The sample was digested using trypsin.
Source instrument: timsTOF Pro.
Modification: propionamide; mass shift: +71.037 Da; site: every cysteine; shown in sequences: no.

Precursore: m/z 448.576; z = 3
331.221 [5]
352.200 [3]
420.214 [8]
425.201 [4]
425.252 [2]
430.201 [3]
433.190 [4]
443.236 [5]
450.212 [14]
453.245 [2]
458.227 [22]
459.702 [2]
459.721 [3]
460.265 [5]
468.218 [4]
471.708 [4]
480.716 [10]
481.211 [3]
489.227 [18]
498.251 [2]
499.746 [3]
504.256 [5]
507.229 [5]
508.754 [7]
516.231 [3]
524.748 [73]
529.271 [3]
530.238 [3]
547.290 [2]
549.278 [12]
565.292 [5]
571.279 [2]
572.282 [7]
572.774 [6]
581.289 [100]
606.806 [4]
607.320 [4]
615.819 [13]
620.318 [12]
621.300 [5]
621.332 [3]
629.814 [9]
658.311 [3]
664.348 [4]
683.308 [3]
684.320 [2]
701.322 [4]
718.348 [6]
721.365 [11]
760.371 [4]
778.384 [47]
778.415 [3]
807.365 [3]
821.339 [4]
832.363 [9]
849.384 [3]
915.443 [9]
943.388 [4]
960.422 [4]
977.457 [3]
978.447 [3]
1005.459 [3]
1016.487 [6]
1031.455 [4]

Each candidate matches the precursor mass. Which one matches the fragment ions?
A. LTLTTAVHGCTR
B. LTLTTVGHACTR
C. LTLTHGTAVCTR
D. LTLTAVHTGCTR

LTLTHGTAVCTR (C). In terms of matched b and y ions, the counts are 8 for A, 8 for B, 11 for C and 8 for D.

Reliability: 0.99
Peak labels:
m/z 450.212: y3
m/z 549.278: y4
m/z 620.318: y5
m/z 721.365: y6
m/z 778.384: y7
m/z 915.443: y8
m/z 458.227: y8++
m/z 1016.487: y9
m/z 508.754: y9++
m/z 565.292: y10++
m/z 615.819: y11++
m/z 433.190: y3-NH3
m/z 760.371: y7-H2O
m/z 499.746: y9-H2O++
m/z 606.806: y11-H2O++
m/z 352.200: internal LTH
m/z 453.245: internal TLTH